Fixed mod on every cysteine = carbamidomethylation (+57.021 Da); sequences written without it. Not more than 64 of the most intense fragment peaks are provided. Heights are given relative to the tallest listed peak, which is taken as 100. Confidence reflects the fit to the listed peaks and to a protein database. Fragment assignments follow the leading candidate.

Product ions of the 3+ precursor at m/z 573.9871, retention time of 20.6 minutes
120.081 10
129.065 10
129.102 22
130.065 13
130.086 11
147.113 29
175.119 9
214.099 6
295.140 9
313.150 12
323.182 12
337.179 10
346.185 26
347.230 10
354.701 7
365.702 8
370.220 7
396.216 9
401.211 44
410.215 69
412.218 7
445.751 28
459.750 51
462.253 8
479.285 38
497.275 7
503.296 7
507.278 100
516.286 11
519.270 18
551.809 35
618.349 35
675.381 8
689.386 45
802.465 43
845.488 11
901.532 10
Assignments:
y1 +K: 147.113
y3 +TV: 347.230
y4 +D: 462.253
y5 +G: 519.270
y6 +V: 618.349
y7 +A: 689.386
y8 +L: 802.465
y9 +V: 901.532
b3 +RVN: 370.220
b4 +H: 507.278
b6 2+ +PS: 346.185
b7 2+ +Q: 410.215
b8 2+ +V: 459.750
b9 2+ +L: 516.286
b10 2+ +A: 551.809
y1-H2O: 129.102
y1-NH3: 130.086
b2-NH3 2+: 120.081
b6-H2O 2+: 337.179
b7-H2O 2+: 401.211
a4: 479.285
int. PSQ-H2O: 295.140
int. PSQ: 313.150
int. PSQV: 412.218
Match: RVNHPSQVLAVGDTVK - 0.99
Modified residues: none
Monoisotopic mass: 1718.9428 Da
Precursor mass error: -1.9 ppm
Matched intensity: 83%
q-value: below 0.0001
Taxon: Caulobacter vibrioides
Stretches of unproven order: R1-N3, P5-S6, T14-V15

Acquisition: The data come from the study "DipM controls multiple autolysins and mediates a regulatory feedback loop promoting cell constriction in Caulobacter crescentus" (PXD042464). The material is from Caulobacter vibrioides. Recorded for this sample: strain: NA1000 derivative; material: cells; extract: anti-FLAG co-immunoprecipitation after formaldehyde crosslinking. The proteins were cleaved with trypsin. Data were collected with HCD fragmentation on Q Exactive Plus.